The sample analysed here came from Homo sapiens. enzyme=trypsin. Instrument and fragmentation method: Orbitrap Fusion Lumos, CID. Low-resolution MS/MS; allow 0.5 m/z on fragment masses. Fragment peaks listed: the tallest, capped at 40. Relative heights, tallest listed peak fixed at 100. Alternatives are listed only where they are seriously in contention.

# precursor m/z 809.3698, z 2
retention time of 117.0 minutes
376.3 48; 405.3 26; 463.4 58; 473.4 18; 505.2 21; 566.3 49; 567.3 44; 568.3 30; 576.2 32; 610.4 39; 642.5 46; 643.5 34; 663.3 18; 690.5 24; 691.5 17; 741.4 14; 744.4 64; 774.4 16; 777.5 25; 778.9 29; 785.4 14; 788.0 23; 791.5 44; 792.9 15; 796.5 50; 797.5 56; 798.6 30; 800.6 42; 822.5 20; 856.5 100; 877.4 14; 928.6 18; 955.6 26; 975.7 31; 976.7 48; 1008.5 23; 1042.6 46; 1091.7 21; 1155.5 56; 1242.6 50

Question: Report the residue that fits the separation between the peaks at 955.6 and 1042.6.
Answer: Here the gap is 87.0, a match for serine (S) with its residue mass of 87.0.

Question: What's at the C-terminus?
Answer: It is lysine (K).

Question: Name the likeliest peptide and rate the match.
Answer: [+42.0106]-M[+15.9949]EADASVDMFSK[+229.1629], 0.99

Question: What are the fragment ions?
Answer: 376.3 (y1), 463.4 (y2), 505.2 (b4), 576.2 (b5), 610.4 (y3), 663.3 (b6), 741.4 (y4), 744.4 (b7-H2O), 800.6 (precursor-H2O++), 856.5 (y5), 877.4 (b8), 955.6 (y6), 1008.5 (b9), 1042.6 (y7), 1155.5 (b10), 1242.6 (b11)

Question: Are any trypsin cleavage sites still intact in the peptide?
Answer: Count: 0.

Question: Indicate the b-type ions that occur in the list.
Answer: b4, b5, b6, b8, b9, b10 and b11.

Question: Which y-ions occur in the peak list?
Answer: y1, y2, y3, y4, y5, y6 and y7.

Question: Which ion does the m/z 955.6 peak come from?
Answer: Assignment for m/z 955.6: y6, i.e. the last 6 residues (VDMFSK), charge 1+.